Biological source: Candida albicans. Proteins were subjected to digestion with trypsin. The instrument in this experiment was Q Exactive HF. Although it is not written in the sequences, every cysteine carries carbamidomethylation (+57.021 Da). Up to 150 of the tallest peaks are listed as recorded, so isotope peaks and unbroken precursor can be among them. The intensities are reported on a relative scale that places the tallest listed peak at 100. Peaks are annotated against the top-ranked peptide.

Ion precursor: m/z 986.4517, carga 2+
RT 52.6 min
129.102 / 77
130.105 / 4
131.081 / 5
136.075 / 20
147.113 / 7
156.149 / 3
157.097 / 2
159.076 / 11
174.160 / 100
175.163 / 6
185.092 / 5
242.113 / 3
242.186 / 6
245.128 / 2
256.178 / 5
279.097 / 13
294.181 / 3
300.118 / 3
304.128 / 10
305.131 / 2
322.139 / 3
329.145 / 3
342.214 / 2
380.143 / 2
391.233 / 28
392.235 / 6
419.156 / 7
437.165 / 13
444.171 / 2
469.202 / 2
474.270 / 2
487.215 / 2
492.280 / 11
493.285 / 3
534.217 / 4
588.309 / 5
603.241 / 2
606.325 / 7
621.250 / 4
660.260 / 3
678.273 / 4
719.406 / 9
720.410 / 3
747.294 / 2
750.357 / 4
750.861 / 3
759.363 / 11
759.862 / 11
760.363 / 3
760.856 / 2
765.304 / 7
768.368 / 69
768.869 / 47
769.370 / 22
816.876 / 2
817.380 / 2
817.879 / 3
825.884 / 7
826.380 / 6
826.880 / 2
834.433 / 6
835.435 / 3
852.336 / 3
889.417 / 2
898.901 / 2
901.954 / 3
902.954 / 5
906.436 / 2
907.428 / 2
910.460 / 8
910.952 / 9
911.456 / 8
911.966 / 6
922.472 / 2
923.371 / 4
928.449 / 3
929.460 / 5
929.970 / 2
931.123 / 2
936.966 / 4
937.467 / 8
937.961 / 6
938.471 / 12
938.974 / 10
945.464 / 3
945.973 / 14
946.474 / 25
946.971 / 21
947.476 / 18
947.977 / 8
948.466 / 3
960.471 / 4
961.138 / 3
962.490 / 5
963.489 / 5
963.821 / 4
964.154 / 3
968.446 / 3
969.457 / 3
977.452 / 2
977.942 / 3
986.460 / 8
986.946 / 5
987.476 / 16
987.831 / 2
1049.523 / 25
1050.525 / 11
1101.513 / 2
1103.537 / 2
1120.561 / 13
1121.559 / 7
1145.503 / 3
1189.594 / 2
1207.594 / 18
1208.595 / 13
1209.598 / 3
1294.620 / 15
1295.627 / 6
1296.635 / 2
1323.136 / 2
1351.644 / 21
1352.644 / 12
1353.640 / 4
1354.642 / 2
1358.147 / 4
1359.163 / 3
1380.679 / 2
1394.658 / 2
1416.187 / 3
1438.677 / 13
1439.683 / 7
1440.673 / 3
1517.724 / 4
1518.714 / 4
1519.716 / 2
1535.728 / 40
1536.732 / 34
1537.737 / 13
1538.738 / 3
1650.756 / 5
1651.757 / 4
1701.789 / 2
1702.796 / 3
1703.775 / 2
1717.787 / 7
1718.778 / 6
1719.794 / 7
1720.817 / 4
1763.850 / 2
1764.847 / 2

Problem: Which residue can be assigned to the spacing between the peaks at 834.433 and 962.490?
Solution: Between the peaks lies a gap of 128.057, matching glutamine (Q), for which the residue mass is 128.059.

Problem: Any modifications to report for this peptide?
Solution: No reportable modification.

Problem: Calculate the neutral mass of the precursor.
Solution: 1970.889 Da = 2 × (m/z − 1.00728).

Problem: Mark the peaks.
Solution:
y(1) +K	147.11
y(2) +F	294.18
y(3) +P	391.23
y(4) +T	492.28
y(5) +N	606.33
y(6) +L	719.41
y(7) +D	834.43
y(8) +Q	962.49
y(9) +S	1049.52
y(10) +A	1120.56
y(11) +S	1207.59
y(12) +S	1294.62
y(13) +G	1351.64
y(14) +S	1438.68
y(15) +P	1535.73
y(15) 2+	768.37
y(16) +D	1650.76
y(16) 2+	825.88
b(2) +GT	159.08
b(3) +Y	322.14
b(4) +D	437.17
b(5) +P	534.22
b(6) +S	621.25
b(7) +G	678.27
b(8) +S	765.30
b(9) +S	852.34
b(10) +A	923.37
y(1)-H2O	129.10
y(4)-H2O	474.27
y(5)-H2O	588.31
y(8)-NH3	945.46
y(10)-NH3	1103.54
y(15)-H2O	1517.72
y(15)-H2O 2+	759.36
y(15)-NH3 2+	759.86
y(16)-H2O 2+	816.88
y(17)-NH3 2+	898.90
b(3)-H2O	304.13
b(4)-H2O	419.16
b(6)-H2O	603.24
b(7)-H2O	660.26
b(8)-H2O	747.29
a(2)	131.08
precursor-NH3 2+	977.94
internal PS-CO	157.10
internal PS	185.09
internal PSG	242.11
internal PF	245.13
internal YD	279.10
internal DPS	300.12
internal PSGS	329.15
internal TYD	380.14
internal PSGSSA	487.22
immonium Y	136.08
y(1)-H2O isotope	130.11
b(3)-H2O isotope	305.13
y(3) isotope	392.24
y(4) isotope	493.29
y(6) isotope	720.41
y(15)-NH3 2+ isotope	760.36
y(15) 2+ isotope	768.87
y(15) 2+ 2nd isotope	769.37
y(16)-H2O 2+ isotope	817.38
y(16)-H2O 2+ 2nd isotope	817.88
y(16) 2+ isotope	826.38
y(16) 2+ 2nd isotope	826.88
y(7) isotope	835.44
y(8) isotope	963.49
y(9) isotope	1050.53
y(10) isotope	1121.56
y(11) isotope	1208.60
y(11) 2nd isotope	1209.60
y(12) isotope	1295.63
y(12) 2nd isotope	1296.64
y(13) isotope	1352.64
y(13) 2nd isotope	1353.64
y(13) 3rd isotope	1354.64
y(14) isotope	1439.68
y(15) isotope	1536.73
y(15) 2nd isotope	1537.74
y(15) 3rd isotope	1538.74
y(16) isotope	1651.76

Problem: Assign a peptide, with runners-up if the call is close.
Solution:
1. GTYDPSGSSASQDLNTPFK (confident, 99%)

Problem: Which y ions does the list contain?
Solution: y1, y2, y3, y4, y5, y6, y7, y8, y9, y10, y11, y12, y13, y14, y15 and y16.

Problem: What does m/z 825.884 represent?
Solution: m/z 825.884 represents y(16) 2+, namely the last 16 residues (DPSGSSASQDLNTPFK), charge 2+.

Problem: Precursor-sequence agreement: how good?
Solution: The calculated m/z equals 986.4502; accordingly, the error equals +1.6 ppm.

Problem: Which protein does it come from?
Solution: Secreted aspartic protease 2 (SAP2, P0DJ06), residues 119 to 137.